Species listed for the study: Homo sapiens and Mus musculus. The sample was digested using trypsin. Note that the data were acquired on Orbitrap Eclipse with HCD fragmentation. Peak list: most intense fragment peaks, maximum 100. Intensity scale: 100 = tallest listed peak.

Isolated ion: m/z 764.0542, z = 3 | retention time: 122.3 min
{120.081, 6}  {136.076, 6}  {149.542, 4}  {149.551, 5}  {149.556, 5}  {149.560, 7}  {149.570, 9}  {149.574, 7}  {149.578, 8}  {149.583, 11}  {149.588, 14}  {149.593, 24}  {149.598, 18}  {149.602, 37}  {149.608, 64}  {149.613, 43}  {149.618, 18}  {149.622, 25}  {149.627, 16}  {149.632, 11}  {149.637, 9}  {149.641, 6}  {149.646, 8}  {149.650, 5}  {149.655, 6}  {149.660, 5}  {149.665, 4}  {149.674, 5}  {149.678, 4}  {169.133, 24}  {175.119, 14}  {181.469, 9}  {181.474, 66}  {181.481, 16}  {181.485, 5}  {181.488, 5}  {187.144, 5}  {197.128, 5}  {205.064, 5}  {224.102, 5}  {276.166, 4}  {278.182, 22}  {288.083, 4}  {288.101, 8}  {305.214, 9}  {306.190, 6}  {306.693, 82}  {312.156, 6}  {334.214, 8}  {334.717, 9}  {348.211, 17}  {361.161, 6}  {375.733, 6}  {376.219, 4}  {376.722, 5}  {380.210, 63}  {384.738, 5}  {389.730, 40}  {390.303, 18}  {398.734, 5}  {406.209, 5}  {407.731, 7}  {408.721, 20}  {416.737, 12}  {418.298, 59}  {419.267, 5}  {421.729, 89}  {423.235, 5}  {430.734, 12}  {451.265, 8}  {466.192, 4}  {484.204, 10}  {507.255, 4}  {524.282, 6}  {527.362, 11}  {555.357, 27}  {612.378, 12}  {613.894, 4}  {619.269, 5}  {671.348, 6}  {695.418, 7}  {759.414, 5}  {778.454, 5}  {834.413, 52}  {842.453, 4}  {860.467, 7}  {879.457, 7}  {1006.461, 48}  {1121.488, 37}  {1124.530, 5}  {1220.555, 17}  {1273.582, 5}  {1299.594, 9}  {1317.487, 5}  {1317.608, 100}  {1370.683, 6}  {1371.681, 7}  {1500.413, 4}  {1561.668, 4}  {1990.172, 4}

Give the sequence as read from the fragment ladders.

Neutral precursor mass: 2289.141 Da, from m/z 764.0542 at charge 3+.

y series, C-terminal residue first, counted from water plus a proton (19.018):
y1 175.119: +156.101 = R
y2 276.166: +101.047 = T
y3 423.235: +147.069 = F
y4 524.282: +101.047 = T
y5 671.348: +147.066 = F
y6 834.413: +163.065 = Y
y8 1006.461: +172.048 = a mass that would fit D + G
y9 1121.488: +115.027 = D
y10 1220.555: +99.067 = V
y11 1317.608: +97.053 = P
Mass difference, last y ion to MH+: 972.54 = residues not identified by this step

b series, read from the N-terminus, starting from a proton (1.007):
b1 418.298: +417.291 = L/I with the terminal +304.21
b2 555.357: +137.059 = H
b3 612.378: +57.021 = G
b4 759.414: +147.036 = M(+15.99)
b5 860.467: +101.053 = T

Given the precursor mass, the b ion at 860.467 and the y ion at 1317.608 break bonds that are 113.08 apart: L/I

That gives (tmtpro)-LHGM(ox)TLPVD<172.048>YFTFTR; these steps do not settle the rest. I and L are not distinguished.

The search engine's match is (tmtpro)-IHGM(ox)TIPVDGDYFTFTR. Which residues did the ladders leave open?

- GD: calculated 172.048, observed 172.048
Whole peptide: calculated 2289.142 Da, measured 2289.141.

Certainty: 99%
What each peak is: [(120.081, "F immonium"), (136.076, "Y immonium"), (169.133, "int PV-CO"), (175.119, "y1"), (197.128, "int PV"), (205.064, "int GM(ox)"), (276.166, "y2"), (278.182, "b2(2+)"), (288.083, "int DGD"), (305.214, "cleaved tag"), (306.693, "b3(2+)"), (312.156, "int PVD"), (380.210, "b4(2+)"), (390.303, "a1"), (406.209, "y3-NH3"), (418.298, "b1"), (421.729, "b5-H2O(2+)"), (423.235, "y3"), (430.734, "b5(2+)"), (484.204, "int PVDGD"), (507.255, "y4-NH3"), (524.282, "y4"), (527.362, "a2"), (555.357, "b2"), (612.378, "b3"), (671.348, "y5"), (695.418, "b4-CH4SO"), (759.414, "b4"), (834.413, "y6"), (842.453, "b5-H2O"), (860.467, "b5"), (1006.461, "y8"), (1121.488, "y9"), (1220.555, "y10"), (1299.594, "y11-H2O"), (1317.608, "y11")]